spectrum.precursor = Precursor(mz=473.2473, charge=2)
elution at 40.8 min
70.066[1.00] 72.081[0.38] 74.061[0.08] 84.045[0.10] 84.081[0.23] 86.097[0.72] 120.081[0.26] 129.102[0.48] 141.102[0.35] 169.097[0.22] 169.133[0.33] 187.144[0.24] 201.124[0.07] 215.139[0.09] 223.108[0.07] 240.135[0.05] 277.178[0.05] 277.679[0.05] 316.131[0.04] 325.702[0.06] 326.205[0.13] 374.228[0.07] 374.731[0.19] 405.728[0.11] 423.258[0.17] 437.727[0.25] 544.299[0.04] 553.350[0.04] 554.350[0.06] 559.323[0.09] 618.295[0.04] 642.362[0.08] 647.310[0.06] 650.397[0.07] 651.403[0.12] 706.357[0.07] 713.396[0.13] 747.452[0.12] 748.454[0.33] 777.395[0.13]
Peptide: APAM(ox)FNIR(+10)
ID confidence: tentative
Observed mass: 944.480 Da
Fragment assignments:
70.066[1.00](immonium P) 72.081[0.38](?) 74.061[0.08](?) 84.045[0.10](?) 84.081[0.23](?) 86.097[0.72](immonium L/I) 120.081[0.26](immonium F) 129.102[0.48](?) 141.102[0.35](a2) 169.097[0.22](b2) 169.133[0.33](?) 187.144[0.24](?) 201.124[0.07](?) 215.139[0.09](?) 223.108[0.07](?) 240.135[0.05](b3) 277.178[0.05](?) 277.679[0.05](?) 316.131[0.04](internal PAM(ox)) 325.702[0.06](?) 326.205[0.13](?) 374.228[0.07](?) 374.731[0.19](?) 405.728[0.11](y7-CH4SO(2+)) 423.258[0.17](?) 437.727[0.25](y7(2+)) 544.299[0.04](?) 553.350[0.04](?) 554.350[0.06](?) 559.323[0.09](y4) 618.295[0.04](?) 642.362[0.08](y5-CH4SO) 647.310[0.06](?) 650.397[0.07](?) 651.403[0.12](?) 706.357[0.07](y5) 713.396[0.13](y6-CH4SO) 747.452[0.12](?) 748.454[0.33](?) 777.395[0.13](y6)

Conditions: The sample comes from Mus musculus. Recorded for this sample: material: nuclear extract; extract: GFP-trap immunoprecipitate. Proteolytic enzyme: trypsin. Fragment spectra were generated by HCD and measured on Q Exactive HF-X.